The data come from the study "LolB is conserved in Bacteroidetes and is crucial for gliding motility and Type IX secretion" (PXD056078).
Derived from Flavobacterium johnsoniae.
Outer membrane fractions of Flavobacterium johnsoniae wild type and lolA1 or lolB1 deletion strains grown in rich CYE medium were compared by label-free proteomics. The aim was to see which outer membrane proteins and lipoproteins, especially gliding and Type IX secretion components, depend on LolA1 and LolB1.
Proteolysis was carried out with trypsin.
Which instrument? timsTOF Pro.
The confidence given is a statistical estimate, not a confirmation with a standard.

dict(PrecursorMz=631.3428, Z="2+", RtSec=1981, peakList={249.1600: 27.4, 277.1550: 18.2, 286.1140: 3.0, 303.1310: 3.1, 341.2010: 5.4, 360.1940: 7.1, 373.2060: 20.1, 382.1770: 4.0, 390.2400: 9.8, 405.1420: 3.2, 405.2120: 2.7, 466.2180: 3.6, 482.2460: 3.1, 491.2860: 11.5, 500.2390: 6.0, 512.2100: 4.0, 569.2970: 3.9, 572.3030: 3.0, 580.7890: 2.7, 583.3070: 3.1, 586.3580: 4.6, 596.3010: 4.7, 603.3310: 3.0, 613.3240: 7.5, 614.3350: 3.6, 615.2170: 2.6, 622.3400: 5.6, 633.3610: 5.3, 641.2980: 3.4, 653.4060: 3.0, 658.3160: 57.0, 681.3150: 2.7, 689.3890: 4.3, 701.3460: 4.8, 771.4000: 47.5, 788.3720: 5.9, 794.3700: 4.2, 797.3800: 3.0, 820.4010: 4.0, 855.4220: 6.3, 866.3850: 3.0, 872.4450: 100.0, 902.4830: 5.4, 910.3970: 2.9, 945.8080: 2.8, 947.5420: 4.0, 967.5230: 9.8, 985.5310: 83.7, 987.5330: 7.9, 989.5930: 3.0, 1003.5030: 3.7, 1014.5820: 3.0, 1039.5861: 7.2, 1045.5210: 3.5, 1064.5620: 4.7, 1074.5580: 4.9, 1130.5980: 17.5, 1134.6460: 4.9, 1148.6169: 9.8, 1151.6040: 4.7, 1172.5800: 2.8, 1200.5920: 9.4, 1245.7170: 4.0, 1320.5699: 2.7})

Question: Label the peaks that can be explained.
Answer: a_2 at 249.1600, b_2 at 277.1550, GNN internal at 286.1140, y_3 at 373.2060, b_3 at 390.2400, b_4 at 491.2860, b_5-H2O at 586.3580, precursor-H2O^2 at 622.3400, y_6 at 658.3160, y_7 at 771.4000, y_8-NH3 at 855.4220, y_8 at 872.4450, y_9-H2O at 967.5230, y_9 at 985.5310

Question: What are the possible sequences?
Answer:
1. LYLTIGNNPEK - confident, 99%

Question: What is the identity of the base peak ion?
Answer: The identity of the m/z 872.4450 peak is y_8: the last 8 residues (TIGNNPEK), charge 1+.

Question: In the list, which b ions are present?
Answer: b2, b3 and b4.

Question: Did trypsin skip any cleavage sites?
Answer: The peptide contains none.

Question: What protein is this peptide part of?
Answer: Lipoprotein (SAMN05444388_102637, A0A1M5JPG0), residues 191 to 201.